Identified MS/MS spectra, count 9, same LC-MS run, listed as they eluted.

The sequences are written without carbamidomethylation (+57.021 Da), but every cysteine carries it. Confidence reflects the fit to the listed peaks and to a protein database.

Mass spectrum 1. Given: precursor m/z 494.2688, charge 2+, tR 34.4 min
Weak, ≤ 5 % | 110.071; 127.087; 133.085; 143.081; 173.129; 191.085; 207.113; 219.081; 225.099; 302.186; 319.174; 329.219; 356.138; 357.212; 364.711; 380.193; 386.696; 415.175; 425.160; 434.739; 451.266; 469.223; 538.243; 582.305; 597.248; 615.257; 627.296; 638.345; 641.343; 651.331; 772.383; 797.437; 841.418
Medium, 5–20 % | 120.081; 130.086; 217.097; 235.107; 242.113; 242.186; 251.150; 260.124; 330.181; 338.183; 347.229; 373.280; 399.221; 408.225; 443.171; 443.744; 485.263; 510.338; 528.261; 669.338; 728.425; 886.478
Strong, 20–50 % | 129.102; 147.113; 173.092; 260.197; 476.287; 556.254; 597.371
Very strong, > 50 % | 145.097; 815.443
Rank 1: TASMSHLLK (confident)
Annotation:
  147.113 y1 +K
  260.197 y2 +L
  373.280 y3 +L
  510.338 y4 +H
  597.371 y5 +S
  364.711 y6++ +M
  815.443 y7 +S
  408.225 y7++
  886.478 y8 +A
  443.744 y8++
  173.092 b2 +TA
  260.124 b3 +S
  615.257 b6 +MSH
  841.418 b8 +LL
  129.102 y1-H2O
  130.086 y1-NH3
  242.186 y2-H2O
  797.437 y7-H2O
  399.221 y7-H2O++
  434.739 y8-H2O++
  242.113 b3-H2O
  597.248 b6-H2O
  145.097 a2
  485.263 prec-H2O++
  191.085 int(SM-CO)
  219.081 int(SM)
  225.099 int(SH)
  251.150 int(HL)
  338.183 int(SHL)
  356.138 int(MSH)
  443.171 int(SMSH)
  451.266 int(SHLL)
  469.223 int(MSHL)
  110.071 imm. H

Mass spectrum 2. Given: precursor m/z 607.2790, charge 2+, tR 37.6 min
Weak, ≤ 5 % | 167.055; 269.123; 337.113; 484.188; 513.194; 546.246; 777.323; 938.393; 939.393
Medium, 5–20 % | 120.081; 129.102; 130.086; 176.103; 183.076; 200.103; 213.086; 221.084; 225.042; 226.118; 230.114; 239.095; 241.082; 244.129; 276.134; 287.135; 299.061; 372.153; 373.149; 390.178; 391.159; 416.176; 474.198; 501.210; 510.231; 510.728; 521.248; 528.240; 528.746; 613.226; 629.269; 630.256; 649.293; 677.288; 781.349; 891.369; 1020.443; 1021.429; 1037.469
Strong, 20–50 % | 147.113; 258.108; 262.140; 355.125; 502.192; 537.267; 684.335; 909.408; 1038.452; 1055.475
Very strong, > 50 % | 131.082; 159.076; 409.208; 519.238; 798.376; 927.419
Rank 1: SAQENFQFDK (confident)
Annotation:
  147.113 y1 +K
  262.140 y2 +D
  409.208 y3 +F
  537.267 y4 +Q
  684.335 y5 +F
  798.376 y6 +N
  927.419 y7 +E
  1055.475 y8 +Q
  528.240 y8++
  159.076 b2 +SA
  287.135 b3 +Q
  416.176 b4 +E
  677.288 b6 +NF
  129.102 y1-H2O
  130.086 y1-NH3
  244.129 y2-H2O
  781.349 y6-NH3
  909.408 y7-H2O
  1037.469 y8-H2O
  1038.452 y8-NH3
  519.238 y8-H2O++
  269.123 b3-H2O
  513.194 b5-NH3
  131.082 a2
  649.293 a6
  200.103 int(AQ)
  230.114 int(QE-CO)
  258.108 int(QE)
  276.134 int(FQ)
  372.153 int(QEN)
  373.149 int(ENF-H2O)
  390.178 int(NFQ)
  391.159 int(ENF)
  120.081 imm. F
  528.746 y8++ isotope

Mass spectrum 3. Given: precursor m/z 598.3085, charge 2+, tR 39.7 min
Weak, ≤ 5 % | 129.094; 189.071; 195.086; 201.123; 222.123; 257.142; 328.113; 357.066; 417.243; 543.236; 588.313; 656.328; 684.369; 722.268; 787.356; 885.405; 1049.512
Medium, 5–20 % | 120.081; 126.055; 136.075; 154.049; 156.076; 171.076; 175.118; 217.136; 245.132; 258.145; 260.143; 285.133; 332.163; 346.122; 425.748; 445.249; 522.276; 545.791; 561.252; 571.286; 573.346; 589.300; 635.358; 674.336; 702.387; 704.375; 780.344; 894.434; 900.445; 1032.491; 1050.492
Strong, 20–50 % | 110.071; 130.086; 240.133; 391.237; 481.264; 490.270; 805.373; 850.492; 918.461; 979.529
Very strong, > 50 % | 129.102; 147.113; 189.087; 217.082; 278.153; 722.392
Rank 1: SEEKSLMIMK (confident)
Annotation:
  147.113 y1 +K
  278.153 y2 +M
  391.237 y3 +I
  522.276 y4 +M
  635.358 y5 +L
  722.392 y6 +S
  850.492 y7 +K
  425.748 y7++
  979.529 y8 +E
  490.270 y8++
  217.082 b2 +SE
  346.122 b3 +E
  561.252 b5 +KS
  674.336 b6 +L
  805.373 b7 +M
  918.461 b8 +I
  129.102 y1-H2O
  130.086 y1-NH3
  260.143 y2-H2O
  704.375 y6-H2O
  481.264 y8-H2O++
  545.791 y9-H2O++
  328.113 b3-H2O
  543.236 b5-H2O
  656.328 b6-H2O
  787.356 b7-H2O
  900.445 b8-H2O
  189.087 a2
  589.300 prec-H2O++
  201.123 int(SL)
  217.136 int(LM-CO)
  240.133 int(EK-H2O)
  245.132 int(LM)
  258.145 int(EK)
  332.163 int(SLM)
  445.249 int(SLMI)

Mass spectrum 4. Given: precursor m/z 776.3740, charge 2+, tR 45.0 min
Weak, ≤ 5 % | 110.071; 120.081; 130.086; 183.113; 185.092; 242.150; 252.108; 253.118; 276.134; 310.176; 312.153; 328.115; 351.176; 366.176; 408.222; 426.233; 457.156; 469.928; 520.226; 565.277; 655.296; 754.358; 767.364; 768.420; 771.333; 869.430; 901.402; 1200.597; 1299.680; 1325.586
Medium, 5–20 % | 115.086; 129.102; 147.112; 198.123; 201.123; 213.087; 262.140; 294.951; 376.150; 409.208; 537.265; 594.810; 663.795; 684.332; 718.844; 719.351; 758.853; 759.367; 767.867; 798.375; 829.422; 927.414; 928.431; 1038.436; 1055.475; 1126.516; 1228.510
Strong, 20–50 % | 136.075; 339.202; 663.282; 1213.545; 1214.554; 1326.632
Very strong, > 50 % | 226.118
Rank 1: PQLSAQENFQFDK (confident)
Annotation:
  147.112 y1 +K
  262.140 y2 +D
  409.208 y3 +F
  537.265 y4 +Q
  684.332 y5 +F
  798.375 y6 +N
  927.414 y7 +E
  1055.475 y8 +Q
  1126.516 y9 +A
  1213.545 y10 +S
  1326.632 y11 +L
  226.118 b2 +PQ
  339.202 b3 +L
  426.233 b4 +S
  129.102 y1-H2O
  130.086 y1-NH3
  718.844 y12-H2O++
  408.222 b4-H2O
  198.123 a2
  767.364 prec-H2O++
  767.867 prec-NH3++
  183.113 int(LS-H2O)
  201.123 int(LS)
  242.150 int(QL)
  276.134 int(FQ)
  120.081 imm. F
  719.351 y12-H2O++ isotope
  1214.554 y10 isotope

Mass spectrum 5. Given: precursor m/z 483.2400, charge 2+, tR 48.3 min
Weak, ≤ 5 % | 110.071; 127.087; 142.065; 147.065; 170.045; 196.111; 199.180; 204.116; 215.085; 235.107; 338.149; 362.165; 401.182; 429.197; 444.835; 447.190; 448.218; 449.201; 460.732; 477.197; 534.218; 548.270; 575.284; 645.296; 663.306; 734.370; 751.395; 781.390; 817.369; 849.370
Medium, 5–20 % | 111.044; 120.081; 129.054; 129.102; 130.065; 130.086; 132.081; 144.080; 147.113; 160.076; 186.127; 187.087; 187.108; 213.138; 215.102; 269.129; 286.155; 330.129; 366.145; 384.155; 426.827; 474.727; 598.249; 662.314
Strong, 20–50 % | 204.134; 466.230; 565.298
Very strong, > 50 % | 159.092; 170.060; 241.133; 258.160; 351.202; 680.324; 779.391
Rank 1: WVDVDFGK (confident)
Annotation:
  147.113 y1 +K
  204.134 y2 +G
  351.202 y3 +F
  466.230 y4 +D
  565.298 y5 +V
  680.324 y6 +D
  779.391 y7 +V
  286.155 b2 +WV
  401.182 b3 +D
  129.102 y1-H2O
  130.086 y1-NH3
  187.108 y2-NH3
  448.218 y4-H2O
  449.201 y4-NH3
  548.270 y5-NH3
  662.314 y6-H2O
  258.160 a2
  474.727 prec-NH3++
  215.102 int(VD)
  330.129 int(DVD)
  429.197 int(VDVD)
  477.197 int(DVDF)
  120.081 imm. F
  159.092 imm. W

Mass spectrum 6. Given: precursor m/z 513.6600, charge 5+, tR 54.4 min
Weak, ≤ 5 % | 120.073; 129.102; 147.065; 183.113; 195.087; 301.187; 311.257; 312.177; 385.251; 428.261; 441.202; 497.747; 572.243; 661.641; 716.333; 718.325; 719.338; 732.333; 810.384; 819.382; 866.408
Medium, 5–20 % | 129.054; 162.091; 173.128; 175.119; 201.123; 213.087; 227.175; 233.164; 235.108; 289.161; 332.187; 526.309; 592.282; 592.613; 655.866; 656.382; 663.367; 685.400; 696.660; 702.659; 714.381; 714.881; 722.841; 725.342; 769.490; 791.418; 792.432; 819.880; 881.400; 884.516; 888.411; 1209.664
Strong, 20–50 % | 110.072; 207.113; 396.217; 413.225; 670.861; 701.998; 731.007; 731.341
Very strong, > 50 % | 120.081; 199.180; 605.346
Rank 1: LLFSSELHGHSFSQLCGHITHR at M+1 (fairly confident)
Annotation:
  175.119 y1 +R
  312.177 y2 +H
  413.225 y3 +T
  207.113 y3++
  526.309 y4 +I
  663.367 y5 +H
  332.187 y5++
  227.175 b2 +LL
  810.384 y14-NH3++
  199.180 a2
  110.072 imm. H
  120.081 imm. F

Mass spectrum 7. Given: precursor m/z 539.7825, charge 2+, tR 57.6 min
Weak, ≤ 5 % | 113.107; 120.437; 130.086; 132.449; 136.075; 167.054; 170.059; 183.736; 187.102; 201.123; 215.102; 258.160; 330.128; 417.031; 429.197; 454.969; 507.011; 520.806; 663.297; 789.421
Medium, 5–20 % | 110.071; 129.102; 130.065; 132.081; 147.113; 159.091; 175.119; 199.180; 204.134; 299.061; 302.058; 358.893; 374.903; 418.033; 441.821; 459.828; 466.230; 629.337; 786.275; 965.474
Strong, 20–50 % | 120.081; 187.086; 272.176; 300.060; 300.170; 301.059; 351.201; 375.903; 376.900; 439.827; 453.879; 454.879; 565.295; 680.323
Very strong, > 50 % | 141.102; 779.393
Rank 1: LWVDVDFGK (confident)
Annotation:
  147.113 y1 +K
  204.134 y2 +G
  351.201 y3 +F
  466.230 y4 +D
  565.295 y5 +V
  680.323 y6 +D
  779.393 y7 +V
  965.474 y8 +W
  300.170 b2 +LW
  129.102 y1-H2O
  130.086 y1-NH3
  663.297 y6-NH3
  272.176 a2
  215.102 int(VD)
  330.128 int(DVD)
  429.197 int(VDVD)
  120.081 imm. F
  159.091 imm. W

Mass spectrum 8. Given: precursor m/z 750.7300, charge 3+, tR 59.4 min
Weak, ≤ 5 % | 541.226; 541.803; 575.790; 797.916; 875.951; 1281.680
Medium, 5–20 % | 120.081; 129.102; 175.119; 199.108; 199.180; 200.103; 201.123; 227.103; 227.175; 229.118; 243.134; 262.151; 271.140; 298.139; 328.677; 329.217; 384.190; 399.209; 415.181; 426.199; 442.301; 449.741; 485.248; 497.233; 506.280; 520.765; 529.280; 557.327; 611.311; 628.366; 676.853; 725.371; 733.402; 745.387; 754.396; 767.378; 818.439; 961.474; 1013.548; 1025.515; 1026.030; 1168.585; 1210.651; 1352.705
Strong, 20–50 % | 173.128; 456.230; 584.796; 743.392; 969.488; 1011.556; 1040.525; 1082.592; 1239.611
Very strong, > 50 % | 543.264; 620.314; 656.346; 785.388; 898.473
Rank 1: KSILDADPEAQALLEISGHSR (confident)
Annotation:
  175.119 y1 +R
  262.151 y2 +S
  399.209 y3 +H
  456.230 y4 +G
  543.264 y5 +S
  656.346 y6 +I
  328.677 y6++
  785.388 y7 +E
  898.473 y8 +L
  449.741 y8++
  1011.556 y9 +L
  506.280 y9++
  1082.592 y10 +A
  541.803 y10++
  1210.651 y11 +Q
  1281.680 y12 +A
  754.396 y14++ +PE
  961.474 y18++
  329.217 b3 +KSI
  442.301 b4 +L
  557.327 b5 +D
  628.366 b6 +A
  743.392 b7 +D
  969.488 b9 +PE
  485.248 b9++
  1040.525 b10 +A
  520.765 b10++
  1168.585 b11 +Q
  584.796 b11++
  1239.611 b12 +A
  620.314 b12++
  1352.705 b13 +L
  676.853 b13++
  733.402 b14++ +L
  797.916 b15++ +E
  767.378 y7-H2O
  384.190 y7-H2O++
  745.387 y14-H2O++
  199.108 b2-NH3
  575.790 b11-H2O++
  611.311 b12-H2O++
  173.128 int(SI-CO)
  199.180 int(IL-CO)
  200.103 int(AQ)
  201.123 int(SI)
  227.103 int(PE)
  227.175 int(IL)
  229.118 int(LD)
  243.134 int(LE)
  271.140 int(AQA)
  298.139 int(PEA)
  415.181 int(LDAD)
  426.199 int(PEAQ)
  497.233 int(PEAQA)

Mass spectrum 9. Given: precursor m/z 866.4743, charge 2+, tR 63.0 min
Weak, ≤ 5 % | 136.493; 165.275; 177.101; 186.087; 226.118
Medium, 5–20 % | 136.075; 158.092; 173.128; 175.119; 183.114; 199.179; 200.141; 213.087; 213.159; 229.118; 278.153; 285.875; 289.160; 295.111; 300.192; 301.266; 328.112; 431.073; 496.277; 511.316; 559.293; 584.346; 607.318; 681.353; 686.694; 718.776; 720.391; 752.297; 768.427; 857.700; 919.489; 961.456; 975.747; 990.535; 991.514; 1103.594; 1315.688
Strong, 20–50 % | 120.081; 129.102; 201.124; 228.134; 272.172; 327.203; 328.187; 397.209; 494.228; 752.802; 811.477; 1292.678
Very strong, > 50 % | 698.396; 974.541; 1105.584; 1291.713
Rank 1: LDVLSVMYINAQLPR (confident)
Annotation:
  175.119 y1 +R
  272.172 y2 +P
  584.346 y5 +AQL
  698.396 y6 +N
  811.477 y7 +I
  974.541 y8 +Y
  1105.584 y9 +M
  229.118 b2 +LD
  328.187 b3 +V
  158.092 y1-NH3
  201.124 a2
  300.192 a3
  186.087 int(NA)
  200.141 int(IN-CO)
  213.159 int(VL)
  228.134 int(IN)
  295.111 int(MY)
  136.075 imm. Y

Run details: Taxon: Homo sapiens. Fragmentation mode: HCD.